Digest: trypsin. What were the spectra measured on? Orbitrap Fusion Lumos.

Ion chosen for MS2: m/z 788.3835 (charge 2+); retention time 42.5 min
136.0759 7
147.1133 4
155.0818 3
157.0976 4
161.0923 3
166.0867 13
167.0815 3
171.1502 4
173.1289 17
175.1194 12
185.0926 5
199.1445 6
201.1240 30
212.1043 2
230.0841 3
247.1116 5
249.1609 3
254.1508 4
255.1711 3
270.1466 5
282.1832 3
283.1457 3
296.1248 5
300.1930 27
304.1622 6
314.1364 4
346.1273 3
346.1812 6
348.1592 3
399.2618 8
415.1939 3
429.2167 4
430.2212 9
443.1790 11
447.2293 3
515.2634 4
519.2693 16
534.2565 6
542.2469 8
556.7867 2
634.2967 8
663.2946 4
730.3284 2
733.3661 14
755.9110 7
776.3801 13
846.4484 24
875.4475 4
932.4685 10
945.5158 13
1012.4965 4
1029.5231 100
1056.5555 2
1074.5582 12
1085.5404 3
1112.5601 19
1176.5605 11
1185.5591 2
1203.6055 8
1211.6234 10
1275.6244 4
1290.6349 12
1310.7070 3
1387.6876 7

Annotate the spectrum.
a2: 161.0923
y1: 175.1194
int PSE-H2O: 296.1248
int PSE: 314.1364
int SEE: 346.1273
y3-H2O: 430.2212
int PSEE: 443.1790
y4: 519.2693
int PSEEV: 542.2469
y5: 634.2967
b7: 730.3284
y6: 733.3661
y7: 846.4484
y8: 945.5158
y9-H2O: 1056.5555
y9: 1074.5582
y10: 1203.6055
y11: 1290.6349
y12: 1387.6876

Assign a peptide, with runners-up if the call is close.
TSPSEEVIVDAWSR 90%

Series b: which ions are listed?
b7.

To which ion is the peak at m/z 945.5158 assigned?
The peak at m/z 945.5158 is y8: the last 8 residues (VIVDAWSR), charge 1+.

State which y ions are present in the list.
y1, y4, y5, y6, y7, y8, y9, y10, y11 and y12.

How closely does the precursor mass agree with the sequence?
Taking 788.3861 as the calculated m/z, the error equals -3.3 ppm.